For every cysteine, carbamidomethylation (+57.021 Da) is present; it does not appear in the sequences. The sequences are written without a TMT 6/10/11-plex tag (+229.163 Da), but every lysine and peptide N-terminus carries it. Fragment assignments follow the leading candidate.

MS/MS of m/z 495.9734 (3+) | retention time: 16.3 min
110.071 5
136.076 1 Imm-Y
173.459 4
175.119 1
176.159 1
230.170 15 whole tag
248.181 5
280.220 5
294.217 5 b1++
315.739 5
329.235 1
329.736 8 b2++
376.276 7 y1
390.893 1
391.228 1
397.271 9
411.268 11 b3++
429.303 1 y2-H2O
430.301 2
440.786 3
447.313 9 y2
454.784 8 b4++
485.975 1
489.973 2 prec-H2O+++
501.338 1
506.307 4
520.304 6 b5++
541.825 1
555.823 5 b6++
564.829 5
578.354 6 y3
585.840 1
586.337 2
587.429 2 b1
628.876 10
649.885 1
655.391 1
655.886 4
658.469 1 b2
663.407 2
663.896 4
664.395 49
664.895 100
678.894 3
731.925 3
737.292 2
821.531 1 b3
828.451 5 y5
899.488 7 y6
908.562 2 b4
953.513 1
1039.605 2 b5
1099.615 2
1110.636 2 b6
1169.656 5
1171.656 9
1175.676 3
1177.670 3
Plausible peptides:
1) KAYSMAK	99%
Mods: only the fixed ones | Formula: C59[13C]12H119N12[15N]3O16S | Intensity explained: 29% | Backbone bonds with an ion: 6 of 6 | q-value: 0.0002 | From protein: Profilin-2 (PFN2, P35080) | Residues: 127-133 | Measured neutral mass: 1484.898 Da | Order not fixed by the main ion series: none

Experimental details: Sampled organism(s): Homo sapiens. Conditions of this sample: material: sperm from semen; clinical group: normal. The enzyme used for digestion was trypsin. Fragmentation: HCD; instrument: Orbitrap Fusion.